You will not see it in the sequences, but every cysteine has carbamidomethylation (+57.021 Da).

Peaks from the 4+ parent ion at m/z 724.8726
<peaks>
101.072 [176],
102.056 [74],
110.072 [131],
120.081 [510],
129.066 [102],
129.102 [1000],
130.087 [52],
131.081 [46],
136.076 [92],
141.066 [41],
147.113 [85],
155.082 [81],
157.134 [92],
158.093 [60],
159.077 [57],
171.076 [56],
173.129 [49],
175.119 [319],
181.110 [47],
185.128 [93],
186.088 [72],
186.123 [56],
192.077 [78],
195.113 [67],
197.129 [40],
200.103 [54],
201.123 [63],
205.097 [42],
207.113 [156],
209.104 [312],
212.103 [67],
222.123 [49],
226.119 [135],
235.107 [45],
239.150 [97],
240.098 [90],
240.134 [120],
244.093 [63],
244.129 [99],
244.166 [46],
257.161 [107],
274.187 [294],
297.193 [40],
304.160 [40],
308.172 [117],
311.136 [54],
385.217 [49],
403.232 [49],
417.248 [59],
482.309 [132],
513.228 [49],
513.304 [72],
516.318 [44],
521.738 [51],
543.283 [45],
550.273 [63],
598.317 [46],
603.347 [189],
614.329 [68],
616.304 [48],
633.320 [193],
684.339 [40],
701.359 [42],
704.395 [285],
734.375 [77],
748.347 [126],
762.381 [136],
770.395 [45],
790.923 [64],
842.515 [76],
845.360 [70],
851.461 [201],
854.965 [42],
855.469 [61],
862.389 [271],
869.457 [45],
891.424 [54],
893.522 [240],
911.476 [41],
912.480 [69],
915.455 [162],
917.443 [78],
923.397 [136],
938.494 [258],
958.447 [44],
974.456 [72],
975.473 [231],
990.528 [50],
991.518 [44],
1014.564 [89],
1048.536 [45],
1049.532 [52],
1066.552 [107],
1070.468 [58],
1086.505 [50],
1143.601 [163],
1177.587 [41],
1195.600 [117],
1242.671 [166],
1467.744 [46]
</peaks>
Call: KQQASASTDGVDKLSGKEQSFTSLEVR, firm
Modifications: none | Elemental formula: C121H202N36O46 | Monoisotopic mass: 2895.4574 Da | Error: +1.3 ppm | Matched intensity: 37% | Bond coverage: 21 of 26 | Observed mass: 2895.461 Da | Order taken from the database: K1-Q2, A4-S5, T8-D9, S15-K17
Annotation:
- Imm-Q, 101.07
- Imm-E, 102.06
- b2-H2O++, 120.08
- y1-NH3, 158.09
- y1, 175.12
- b2-H2O, 239.15
- b2-NH3, 240.13
- b2, 257.16
- y2, 274.19
- b3, 385.22
- y3, 403.23
- y4, 516.32
- b5, 543.28
- y5, 603.35
- b6, 614.33
- b7-NH3, 684.34
- b7, 701.36
- y6, 704.40
- y13++, 734.38
- y14++, 790.92
- y7, 851.46
- y15++, 854.97
- y15++ isotope, 855.47
- y16++, 912.48
- b9, 917.44
- y8, 938.49
- b10, 974.46
- y18++, 990.53
- y9-H2O, 1048.54
- y9-NH3, 1049.53
- y9, 1066.55
- y22++, 1177.59
- y10, 1195.60
- y13, 1467.74

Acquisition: Taxon: Homo sapiens. Recorded for this sample: material: peripheral blood mononuclear cells; treatment: inflammatory stimulation plus dexamethasone; extract: nuclear proteins; method: Q Exactive LC-MS/MS. Dissociation method: HCD.